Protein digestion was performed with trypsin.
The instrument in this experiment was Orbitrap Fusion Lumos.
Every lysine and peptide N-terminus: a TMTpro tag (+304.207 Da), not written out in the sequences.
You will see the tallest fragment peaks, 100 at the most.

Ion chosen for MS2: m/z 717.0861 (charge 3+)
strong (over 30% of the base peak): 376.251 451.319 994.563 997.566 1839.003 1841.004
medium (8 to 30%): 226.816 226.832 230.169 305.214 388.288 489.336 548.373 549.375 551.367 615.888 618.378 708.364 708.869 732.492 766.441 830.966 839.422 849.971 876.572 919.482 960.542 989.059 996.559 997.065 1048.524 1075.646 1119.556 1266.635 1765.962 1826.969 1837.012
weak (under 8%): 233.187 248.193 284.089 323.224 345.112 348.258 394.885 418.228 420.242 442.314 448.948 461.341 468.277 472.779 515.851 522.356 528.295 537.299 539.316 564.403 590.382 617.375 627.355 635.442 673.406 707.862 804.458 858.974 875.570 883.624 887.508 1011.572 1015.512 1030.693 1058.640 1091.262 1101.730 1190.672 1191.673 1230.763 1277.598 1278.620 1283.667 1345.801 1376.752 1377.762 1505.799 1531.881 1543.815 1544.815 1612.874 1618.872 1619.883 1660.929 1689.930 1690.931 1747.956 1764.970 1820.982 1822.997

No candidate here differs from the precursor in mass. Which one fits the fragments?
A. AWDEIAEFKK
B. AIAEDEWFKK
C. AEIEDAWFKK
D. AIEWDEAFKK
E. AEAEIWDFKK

The answer is D, AIEWDEAFKK.

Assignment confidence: 0.99
Assigned peaks: y1 = 451.32 | y2 = 883.62 | y2^2+ = 442.31 | y3 = 1030.69 | y3^2+ = 515.85 | y4 = 1101.73 | y4^2+ = 551.37 | y5 = 1230.76 | y5^2+ = 615.89 | y6 = 1345.80 | y6^2+ = 673.41 | y7 = 1531.88 | y7^2+ = 766.44 | y8 = 1660.93 | y8^2+ = 830.97 | y9^2+ = 887.51 | b1 = 376.25 | b2 = 489.34 | b3 = 618.38 | b4 = 804.46 | b5 = 919.48 | b6 = 1048.52 | b7 = 1119.56 | b8 = 1266.64 | b9^2+ = 849.97 | a1 = 348.26 | a2 = 461.34 | a3 = 590.38 | whole tag = 305.21